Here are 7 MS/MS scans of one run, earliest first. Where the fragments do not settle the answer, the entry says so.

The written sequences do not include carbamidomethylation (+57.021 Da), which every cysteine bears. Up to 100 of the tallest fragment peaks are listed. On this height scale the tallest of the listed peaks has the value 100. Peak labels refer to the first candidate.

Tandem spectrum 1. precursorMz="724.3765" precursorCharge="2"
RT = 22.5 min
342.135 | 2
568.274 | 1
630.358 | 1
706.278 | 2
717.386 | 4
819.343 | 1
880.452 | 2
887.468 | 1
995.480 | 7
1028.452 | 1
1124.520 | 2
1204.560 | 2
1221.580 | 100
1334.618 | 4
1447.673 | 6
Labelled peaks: y5 630.358 | y6 717.386 | y7 880.452 | y8 995.480 | y9 1124.520 | y10 1221.580 | y10-NH3 1204.560
Match: LLPEDYSNLQQK
Reliability: 99%

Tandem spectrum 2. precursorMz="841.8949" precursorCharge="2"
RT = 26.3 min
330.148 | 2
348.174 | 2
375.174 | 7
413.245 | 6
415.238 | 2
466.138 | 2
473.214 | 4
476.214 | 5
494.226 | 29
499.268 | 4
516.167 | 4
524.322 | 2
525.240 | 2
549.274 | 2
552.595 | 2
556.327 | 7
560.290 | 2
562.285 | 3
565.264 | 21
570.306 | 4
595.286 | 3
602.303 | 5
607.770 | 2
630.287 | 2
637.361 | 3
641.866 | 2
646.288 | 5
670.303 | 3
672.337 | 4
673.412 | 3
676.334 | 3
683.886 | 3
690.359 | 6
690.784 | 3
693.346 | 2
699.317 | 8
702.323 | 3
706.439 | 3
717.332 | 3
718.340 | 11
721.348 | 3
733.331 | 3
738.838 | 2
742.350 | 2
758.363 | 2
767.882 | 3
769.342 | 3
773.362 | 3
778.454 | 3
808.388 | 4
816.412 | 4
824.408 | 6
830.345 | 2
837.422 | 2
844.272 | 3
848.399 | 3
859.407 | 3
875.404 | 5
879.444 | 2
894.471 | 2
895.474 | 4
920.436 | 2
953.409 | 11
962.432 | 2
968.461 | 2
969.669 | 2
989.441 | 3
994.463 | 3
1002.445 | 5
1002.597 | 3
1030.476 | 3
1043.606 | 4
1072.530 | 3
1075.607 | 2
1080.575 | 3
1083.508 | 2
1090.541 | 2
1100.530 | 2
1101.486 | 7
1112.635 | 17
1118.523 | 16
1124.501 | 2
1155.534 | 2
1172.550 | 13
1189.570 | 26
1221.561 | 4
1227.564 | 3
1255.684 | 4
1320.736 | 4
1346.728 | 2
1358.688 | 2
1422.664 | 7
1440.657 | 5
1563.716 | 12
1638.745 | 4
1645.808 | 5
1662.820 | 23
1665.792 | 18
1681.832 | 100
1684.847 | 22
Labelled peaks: y4 494.226 | y5 565.264 | y7 721.348 | y8 808.388 | y12 1227.564 | b8 717.332 | b10 875.404 | b11 962.432 | b13 1118.523 | b14 1189.570 | b17 1563.716 | y4-H2O 476.214 | b8-H2O 699.317 | b13-H2O 1100.530 | b13-NH3 1101.486 | b14-NH3 1172.550
Match: AAGANANFSASGVAPNYT
Reliability: 90%

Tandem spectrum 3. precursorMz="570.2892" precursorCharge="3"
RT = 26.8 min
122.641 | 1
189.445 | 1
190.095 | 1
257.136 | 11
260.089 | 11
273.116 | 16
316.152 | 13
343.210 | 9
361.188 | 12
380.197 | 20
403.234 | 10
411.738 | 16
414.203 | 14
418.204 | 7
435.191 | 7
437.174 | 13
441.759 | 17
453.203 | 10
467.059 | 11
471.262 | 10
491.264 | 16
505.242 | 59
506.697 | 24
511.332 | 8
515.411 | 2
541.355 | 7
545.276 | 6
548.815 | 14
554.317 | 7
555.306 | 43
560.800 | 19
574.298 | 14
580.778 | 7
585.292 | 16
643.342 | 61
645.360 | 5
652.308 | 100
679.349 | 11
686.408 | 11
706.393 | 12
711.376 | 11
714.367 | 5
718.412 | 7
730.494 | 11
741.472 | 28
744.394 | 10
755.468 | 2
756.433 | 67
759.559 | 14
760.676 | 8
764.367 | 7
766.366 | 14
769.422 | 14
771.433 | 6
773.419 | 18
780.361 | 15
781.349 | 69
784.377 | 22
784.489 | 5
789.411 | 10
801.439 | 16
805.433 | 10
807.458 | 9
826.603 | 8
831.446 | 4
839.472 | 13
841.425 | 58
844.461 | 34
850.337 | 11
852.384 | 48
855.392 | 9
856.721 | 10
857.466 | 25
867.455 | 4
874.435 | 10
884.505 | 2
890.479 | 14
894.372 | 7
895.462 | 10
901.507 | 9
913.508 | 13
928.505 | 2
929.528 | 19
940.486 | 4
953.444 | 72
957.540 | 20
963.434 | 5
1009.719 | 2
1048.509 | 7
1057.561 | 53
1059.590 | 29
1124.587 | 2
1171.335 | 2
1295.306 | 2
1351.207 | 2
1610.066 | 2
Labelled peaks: y3 361.188 | y4 418.204 | y5 505.242 | y6 652.308 | y7 781.349 | y8 852.384 | y9 953.444 | b7 643.342 | b8 756.433 | b9 857.466 | b10 928.505 | b11 1057.561 | y10-H2O 1048.509 | b9-H2O 839.472 | internal SGD 260.089 | internal TDV 316.152 | internal AEFS 435.191
Match: KTDVAGAITAEFSGDAR
Reliability: 99%

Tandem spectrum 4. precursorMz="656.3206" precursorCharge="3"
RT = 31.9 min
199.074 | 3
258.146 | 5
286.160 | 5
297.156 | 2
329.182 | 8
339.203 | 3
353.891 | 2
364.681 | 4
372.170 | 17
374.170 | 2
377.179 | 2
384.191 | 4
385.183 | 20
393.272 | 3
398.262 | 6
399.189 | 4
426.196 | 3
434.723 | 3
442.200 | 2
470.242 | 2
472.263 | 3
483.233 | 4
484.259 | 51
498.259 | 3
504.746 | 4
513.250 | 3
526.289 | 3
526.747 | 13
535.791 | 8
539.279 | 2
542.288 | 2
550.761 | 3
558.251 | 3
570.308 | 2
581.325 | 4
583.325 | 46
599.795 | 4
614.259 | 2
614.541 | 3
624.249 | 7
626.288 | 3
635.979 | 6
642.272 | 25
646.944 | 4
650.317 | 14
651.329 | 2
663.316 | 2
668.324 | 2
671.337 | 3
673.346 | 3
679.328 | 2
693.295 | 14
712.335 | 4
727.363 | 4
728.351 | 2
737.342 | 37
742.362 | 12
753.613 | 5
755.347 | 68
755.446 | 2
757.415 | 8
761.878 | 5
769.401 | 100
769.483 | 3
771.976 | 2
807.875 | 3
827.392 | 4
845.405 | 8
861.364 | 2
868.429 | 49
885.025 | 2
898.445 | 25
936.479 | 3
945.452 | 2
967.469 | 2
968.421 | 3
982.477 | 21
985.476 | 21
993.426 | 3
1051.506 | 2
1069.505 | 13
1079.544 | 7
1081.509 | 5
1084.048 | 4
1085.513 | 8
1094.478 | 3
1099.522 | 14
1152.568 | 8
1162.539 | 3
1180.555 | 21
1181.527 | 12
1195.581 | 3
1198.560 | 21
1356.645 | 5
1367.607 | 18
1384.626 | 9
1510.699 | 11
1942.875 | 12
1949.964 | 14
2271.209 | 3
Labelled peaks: none
Match: none found

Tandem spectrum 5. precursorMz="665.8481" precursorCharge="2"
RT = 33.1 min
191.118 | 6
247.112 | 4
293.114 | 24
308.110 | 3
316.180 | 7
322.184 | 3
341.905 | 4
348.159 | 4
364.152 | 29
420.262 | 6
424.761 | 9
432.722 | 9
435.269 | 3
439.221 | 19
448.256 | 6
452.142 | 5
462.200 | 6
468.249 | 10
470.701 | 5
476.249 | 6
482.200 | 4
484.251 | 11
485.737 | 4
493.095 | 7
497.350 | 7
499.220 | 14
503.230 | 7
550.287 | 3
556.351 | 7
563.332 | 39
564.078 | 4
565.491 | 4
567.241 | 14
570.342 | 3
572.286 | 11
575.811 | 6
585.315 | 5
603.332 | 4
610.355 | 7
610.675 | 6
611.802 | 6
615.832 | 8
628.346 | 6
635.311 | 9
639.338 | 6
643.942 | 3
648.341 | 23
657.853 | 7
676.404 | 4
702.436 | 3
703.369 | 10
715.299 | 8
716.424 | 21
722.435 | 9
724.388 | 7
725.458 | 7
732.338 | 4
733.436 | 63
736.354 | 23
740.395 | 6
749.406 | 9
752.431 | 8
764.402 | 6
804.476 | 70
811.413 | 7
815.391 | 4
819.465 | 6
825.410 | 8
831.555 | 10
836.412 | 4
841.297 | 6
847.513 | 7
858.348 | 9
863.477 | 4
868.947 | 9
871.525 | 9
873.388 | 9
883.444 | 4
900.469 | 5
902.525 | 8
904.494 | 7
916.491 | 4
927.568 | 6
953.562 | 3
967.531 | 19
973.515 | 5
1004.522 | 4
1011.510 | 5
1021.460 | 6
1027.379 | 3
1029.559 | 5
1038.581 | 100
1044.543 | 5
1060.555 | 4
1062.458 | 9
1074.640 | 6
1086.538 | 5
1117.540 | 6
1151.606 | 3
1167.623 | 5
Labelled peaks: y2 322.184 | y3 435.269 | y4 563.332 | y5 676.404 | y6 733.436 | y7 804.476 | y8 967.531 | y9 1038.581 | y10 1167.623 | b2 293.114 | b3 364.152
Match: YEAYAGLQLFR
Reliability: 99%

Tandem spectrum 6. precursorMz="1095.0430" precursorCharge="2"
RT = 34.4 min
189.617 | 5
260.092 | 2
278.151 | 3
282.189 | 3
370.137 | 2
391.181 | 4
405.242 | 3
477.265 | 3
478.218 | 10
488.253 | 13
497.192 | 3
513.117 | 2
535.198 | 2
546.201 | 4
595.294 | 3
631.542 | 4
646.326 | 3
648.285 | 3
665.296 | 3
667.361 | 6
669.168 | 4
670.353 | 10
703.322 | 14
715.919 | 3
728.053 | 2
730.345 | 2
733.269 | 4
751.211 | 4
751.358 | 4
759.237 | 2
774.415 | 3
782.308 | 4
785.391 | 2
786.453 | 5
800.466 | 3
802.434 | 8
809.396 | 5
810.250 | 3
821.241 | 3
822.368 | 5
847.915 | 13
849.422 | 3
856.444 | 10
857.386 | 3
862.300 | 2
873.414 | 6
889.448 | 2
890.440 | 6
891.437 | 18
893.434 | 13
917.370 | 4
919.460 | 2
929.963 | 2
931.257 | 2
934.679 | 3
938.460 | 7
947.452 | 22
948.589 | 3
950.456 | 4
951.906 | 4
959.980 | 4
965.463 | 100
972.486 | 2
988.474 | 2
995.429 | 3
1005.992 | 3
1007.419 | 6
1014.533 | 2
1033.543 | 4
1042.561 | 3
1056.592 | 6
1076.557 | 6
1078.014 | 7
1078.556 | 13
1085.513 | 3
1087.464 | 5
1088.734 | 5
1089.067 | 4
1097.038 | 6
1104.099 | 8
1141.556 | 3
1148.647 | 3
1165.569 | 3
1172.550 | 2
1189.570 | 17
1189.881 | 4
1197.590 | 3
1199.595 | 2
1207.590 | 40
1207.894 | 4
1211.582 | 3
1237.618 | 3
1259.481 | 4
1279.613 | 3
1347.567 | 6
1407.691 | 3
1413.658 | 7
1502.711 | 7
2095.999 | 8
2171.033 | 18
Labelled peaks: y6 646.326 | y8 890.440 | y17++ 972.486 | b6 730.345 | y8-NH3 873.414 | y8 13C 891.437
Match: MLNEELQQQAIMIDGLGER selected as M+1
Reliability: 30%
Close rivals: QWLHEIDRYACENVNKL selected as M+1, probability 10%

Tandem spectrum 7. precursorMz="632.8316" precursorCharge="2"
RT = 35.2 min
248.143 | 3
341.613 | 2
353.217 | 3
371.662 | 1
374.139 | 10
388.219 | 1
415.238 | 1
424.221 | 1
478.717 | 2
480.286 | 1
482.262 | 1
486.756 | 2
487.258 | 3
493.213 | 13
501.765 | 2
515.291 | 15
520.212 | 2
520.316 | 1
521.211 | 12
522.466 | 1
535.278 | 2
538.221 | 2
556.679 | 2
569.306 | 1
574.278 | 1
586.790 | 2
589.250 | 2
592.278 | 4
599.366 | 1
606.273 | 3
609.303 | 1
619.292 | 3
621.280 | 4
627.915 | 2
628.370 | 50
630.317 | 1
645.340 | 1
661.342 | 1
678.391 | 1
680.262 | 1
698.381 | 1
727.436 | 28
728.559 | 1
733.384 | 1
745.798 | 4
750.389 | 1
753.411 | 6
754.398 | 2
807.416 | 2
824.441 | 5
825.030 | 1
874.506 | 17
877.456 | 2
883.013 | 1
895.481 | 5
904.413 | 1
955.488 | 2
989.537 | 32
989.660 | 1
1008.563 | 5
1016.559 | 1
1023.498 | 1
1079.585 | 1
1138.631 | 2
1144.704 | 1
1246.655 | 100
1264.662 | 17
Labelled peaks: y5 515.291 | y6 628.370 | y7 727.436 | y8 874.506 | y9 989.537 | b4 538.221 | b6 750.389 | b8 904.413 | y9-NH3++ 486.756 | b3-NH3 374.139 | b4-H2O 520.212 | b4-NH3 521.211 | b5-H2O 619.292 | a2 248.143 | precursor 1264.662
Match: QFDFVID[-18.0106]GITK
Reliability: 55%
Close rivals: QFDFVIDGIT[-18.0106]K, probability 35%

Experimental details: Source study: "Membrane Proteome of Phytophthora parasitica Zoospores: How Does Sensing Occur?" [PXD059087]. Organism: Phytophthora nicotianae. Recorded for this sample: material: zoospore flagella membrane fraction; time: zoospore stage; medium: V8 liquid medium, then 2% water agar for 7 days, zoospores released in water; extract: membrane-enriched (Mem-PER), SDS-PAGE gel band in-gel tryptic digest. Protease for the digest: trypsin. Mass spectrometer used: timsTOF Pro.